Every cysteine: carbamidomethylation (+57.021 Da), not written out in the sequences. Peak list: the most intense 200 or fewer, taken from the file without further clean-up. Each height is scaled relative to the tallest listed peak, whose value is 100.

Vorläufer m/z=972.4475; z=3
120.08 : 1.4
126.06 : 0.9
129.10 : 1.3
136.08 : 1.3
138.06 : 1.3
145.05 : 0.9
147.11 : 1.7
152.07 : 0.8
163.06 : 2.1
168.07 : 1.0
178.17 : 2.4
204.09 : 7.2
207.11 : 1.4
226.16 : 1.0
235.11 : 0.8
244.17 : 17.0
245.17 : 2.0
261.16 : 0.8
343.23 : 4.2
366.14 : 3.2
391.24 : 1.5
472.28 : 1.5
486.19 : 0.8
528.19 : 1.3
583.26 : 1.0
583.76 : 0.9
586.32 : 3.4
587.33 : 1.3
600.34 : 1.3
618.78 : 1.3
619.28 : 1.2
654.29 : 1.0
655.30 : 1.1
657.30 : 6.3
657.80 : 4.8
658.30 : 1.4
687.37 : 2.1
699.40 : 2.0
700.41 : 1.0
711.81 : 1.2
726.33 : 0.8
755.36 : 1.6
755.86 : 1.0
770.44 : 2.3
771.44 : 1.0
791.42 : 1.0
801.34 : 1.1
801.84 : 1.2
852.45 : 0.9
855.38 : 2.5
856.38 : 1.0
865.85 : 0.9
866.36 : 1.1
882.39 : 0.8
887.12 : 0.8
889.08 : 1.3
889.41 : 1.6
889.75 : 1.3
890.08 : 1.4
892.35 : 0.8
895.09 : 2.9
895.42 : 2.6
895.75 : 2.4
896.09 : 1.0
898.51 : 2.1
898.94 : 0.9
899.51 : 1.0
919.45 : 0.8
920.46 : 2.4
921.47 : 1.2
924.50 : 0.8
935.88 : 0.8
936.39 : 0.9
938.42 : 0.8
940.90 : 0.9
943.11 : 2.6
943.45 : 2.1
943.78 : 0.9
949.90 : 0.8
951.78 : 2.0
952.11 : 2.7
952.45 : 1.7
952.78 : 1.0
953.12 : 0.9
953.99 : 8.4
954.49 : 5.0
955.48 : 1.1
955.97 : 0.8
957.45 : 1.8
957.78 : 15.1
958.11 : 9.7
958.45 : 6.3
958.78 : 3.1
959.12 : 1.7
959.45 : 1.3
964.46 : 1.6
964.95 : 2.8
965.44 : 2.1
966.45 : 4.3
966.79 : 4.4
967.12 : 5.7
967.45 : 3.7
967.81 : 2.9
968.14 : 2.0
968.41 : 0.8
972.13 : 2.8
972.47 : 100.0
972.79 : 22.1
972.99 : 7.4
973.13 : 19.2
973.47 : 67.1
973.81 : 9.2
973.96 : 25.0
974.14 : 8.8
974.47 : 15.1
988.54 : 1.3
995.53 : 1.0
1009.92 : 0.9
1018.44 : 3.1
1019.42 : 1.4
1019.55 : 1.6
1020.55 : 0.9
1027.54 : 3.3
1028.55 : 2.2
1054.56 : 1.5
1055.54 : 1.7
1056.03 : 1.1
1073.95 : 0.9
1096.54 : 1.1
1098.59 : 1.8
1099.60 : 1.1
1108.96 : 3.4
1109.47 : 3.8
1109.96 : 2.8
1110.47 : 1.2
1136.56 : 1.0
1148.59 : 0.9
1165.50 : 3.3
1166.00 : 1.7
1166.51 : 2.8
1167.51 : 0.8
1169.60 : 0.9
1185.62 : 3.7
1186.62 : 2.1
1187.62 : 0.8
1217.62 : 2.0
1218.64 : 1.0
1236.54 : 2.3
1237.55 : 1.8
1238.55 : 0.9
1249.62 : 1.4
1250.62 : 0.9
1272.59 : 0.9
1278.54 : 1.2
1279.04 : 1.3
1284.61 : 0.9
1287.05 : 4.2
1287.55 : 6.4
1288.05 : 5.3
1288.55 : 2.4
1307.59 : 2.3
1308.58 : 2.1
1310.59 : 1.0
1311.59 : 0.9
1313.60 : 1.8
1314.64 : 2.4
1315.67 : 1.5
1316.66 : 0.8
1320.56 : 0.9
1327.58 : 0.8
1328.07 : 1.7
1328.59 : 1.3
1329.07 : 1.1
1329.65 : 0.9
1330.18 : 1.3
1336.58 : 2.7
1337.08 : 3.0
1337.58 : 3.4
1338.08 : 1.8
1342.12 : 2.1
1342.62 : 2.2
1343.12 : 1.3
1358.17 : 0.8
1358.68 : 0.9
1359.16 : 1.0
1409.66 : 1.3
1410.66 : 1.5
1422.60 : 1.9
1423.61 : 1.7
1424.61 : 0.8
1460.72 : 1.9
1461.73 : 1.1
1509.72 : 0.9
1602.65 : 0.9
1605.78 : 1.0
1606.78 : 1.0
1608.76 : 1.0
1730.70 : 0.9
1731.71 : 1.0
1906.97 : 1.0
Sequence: unassigned
Measured neutral mass: 2914.321 Da

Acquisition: Proteins were proteolysed with trypsin. Which instrument and fragmentation? Orbitrap Fusion Lumos and HCD.